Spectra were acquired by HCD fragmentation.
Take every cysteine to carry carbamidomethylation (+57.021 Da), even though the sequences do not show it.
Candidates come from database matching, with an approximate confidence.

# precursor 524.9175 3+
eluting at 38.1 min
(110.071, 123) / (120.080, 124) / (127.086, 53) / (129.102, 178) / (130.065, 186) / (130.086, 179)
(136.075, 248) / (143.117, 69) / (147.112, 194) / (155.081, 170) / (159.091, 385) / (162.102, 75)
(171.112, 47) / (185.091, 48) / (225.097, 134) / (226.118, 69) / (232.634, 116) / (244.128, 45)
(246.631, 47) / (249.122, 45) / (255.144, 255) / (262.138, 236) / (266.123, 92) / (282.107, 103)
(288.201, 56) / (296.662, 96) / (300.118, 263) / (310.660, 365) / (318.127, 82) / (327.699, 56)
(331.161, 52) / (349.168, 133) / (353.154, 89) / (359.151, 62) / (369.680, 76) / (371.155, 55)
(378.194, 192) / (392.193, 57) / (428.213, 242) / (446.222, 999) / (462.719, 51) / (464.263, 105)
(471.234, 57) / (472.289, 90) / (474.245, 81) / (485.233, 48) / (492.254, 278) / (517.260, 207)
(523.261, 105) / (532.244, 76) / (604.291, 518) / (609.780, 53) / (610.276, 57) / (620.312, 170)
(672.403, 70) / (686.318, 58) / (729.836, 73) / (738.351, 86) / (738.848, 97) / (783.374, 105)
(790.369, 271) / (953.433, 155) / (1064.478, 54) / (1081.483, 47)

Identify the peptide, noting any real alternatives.
  PGLSHQYWSAPSDK: 0.99

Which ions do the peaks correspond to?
{"147.11": "y1", "262.14": "y2", "349.17": "y3", "446.22": "y4", "517.26": "y5", "604.29": "y6", "790.37": "y7", "953.43": "y8", "1081.48": "y9", "609.78": "y10^2", "738.35": "y13^2", "155.08": "b2", "492.25": "b5", "246.63": "b5^2", "620.31": "b6", "310.66": "b6^2", "783.37": "b7", "392.19": "b7^2", "485.23": "b8^2", "129.10": "y1-H2O", "130.09": "y1-NH3", "244.13": "y2-H2O", "331.16": "y3-H2O", "428.21": "y4-H2O", "532.24": "y9-H2O^2", "729.84": "y13-NH3^2", "474.25": "b5-H2O", "127.09": "a2", "464.26": "a5", "143.12": "int(GL-CO)", "171.11": "int(GL)", "185.09": "int(PS)", "225.10": "int(SH)", "266.12": "int(HQ)", "282.11": "int(PSD-H2O)", "300.12": "int(PSD)", "353.15": "int(SHQ)", "371.16": "int(APSD)", "110.07": "immonium H", "136.08": "immonium Y", "159.09": "immonium W", "610.28": "y10^2 M+1", "738.85": "y13^2 M+1"}